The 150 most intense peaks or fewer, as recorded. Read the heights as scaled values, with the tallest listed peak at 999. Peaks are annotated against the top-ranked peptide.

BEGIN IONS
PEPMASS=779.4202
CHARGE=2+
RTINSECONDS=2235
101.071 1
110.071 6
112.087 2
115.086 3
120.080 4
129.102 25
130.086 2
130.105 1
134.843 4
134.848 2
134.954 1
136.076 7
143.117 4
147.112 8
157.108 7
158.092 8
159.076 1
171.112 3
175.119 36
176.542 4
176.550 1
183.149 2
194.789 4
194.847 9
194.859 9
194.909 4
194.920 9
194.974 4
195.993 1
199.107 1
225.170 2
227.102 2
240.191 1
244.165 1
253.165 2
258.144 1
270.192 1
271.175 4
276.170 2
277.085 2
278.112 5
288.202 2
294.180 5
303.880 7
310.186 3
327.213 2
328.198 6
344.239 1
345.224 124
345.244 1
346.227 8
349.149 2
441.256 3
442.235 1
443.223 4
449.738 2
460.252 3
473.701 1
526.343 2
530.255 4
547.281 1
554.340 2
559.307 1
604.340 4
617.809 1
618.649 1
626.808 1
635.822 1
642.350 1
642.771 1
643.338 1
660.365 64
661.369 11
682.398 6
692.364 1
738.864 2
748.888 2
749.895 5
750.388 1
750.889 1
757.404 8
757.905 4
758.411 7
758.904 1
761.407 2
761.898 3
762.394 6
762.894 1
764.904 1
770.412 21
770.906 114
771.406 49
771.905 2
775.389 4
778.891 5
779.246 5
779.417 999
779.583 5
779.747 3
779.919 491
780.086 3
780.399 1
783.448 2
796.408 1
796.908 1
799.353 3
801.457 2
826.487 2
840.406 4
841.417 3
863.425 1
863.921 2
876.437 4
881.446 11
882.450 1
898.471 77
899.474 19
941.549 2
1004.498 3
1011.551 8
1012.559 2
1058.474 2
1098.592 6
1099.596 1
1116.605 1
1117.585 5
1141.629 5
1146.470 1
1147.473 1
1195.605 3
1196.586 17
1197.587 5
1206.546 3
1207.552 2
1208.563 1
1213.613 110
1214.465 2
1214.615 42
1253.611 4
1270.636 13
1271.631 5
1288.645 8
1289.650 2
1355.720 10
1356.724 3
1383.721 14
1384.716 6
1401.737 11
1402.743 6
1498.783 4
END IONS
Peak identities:
175.12: y1
288.20: y2
345.22: y3
460.25: y4
547.28: y5
660.37: y6
775.39: y7
876.44: y8
1004.50: y9
1117.59: y10
1288.65: y12
1401.74: y13
270.19: b2
327.21: b3
441.26: b4
554.34: b5
682.40: b6
783.45: b7
898.47: b8
449.74: b8^2
1011.55: b9
1098.59: b10
1213.61: b11
1270.64: b12
635.82: b12^2
1383.72: b13
692.36: b13^2
157.11: y1-H2O
158.09: y1-NH3
271.18: y2-NH3
328.20: y3-NH3
442.24: y4-H2O
443.22: y4-NH3
530.26: y5-NH3
642.35: y6-H2O
643.34: y6-NH3
253.17: b2-NH3
310.19: b3-NH3
881.45: b8-NH3
1195.61: b11-H2O
1196.59: b11-NH3
1253.61: b12-NH3
526.34: a5
1355.72: a13
770.41: precursor-H2O^2
770.91: precursor-NH3^2
779.42: precursor^2
143.12: internal IG-CO
171.11: internal IG
101.07: Q immonium
112.09: R-NH3 immonium
346.23: y3 iso1
661.37: y6 iso1
771.41: precursor-NH3^2 iso1
771.91: precursor-NH3^2 iso2
779.92: precursor^2 iso1
882.45: b8-NH3 iso1
899.47: b8 iso1
1012.56: b9 iso1
1099.60: b10 iso1
1197.59: b11-NH3 iso1
1214.62: b11 iso1
1271.63: b12 iso1
1289.65: y12 iso1
1356.72: a13 iso1
1384.72: b13 iso1
1402.74: y13 iso1
Interpretation: RIGNLQTDLSDGLR (secure, 99%)
Formula: C64H112N22O23
Theoretical neutral mass: 1556.8271 Da
Mass error: -0.8 ppm
Bonds covered: 13 of 13
Protein: Filamin-B (FLNB, O75369)
Position in protein: 36-49
Taxon: Homo sapiens
Order taken from the database: none

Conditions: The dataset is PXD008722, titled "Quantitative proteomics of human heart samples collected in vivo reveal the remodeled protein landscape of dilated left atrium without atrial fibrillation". The sample material stems from Homo sapiens. Sample conditions: material: right atrium biopsy; clinical group: mitral valve regurgitation; fraction: 2. Protein cleavage by trypsin. Fragment spectra were generated by HCD and measured on Q Exactive.